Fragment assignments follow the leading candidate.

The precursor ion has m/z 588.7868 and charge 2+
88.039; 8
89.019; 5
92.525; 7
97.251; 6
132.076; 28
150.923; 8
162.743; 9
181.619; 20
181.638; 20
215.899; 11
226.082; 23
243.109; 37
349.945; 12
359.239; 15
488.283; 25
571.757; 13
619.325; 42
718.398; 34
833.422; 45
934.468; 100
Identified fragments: 88.039 (D immonium); 226.082 (b2-17); 243.109 (b2); 359.239 (y3); 488.283 (y4); 619.325 (y5); 718.398 (y6); 833.422 (y7); 934.468 (y8)
Top candidate: NQTDVMEIAR
Chance of being right: 0.99
Mods: none; Matched intensity: 70%; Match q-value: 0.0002; Residues whose order the peaks leave open: N1-Q2, I8-R10

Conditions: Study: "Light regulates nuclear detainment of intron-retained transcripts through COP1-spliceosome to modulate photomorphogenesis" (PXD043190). This one is from Arabidopsis thaliana. Sample details: genotype: DCS3 overexpression (HA tag); treatment: immunoprecipitation bait DCS3 (HA tag). The proteins had been digested by trypsin. Spectra were acquired by HCD fragmentation; the instrument was Orbitrap Fusion.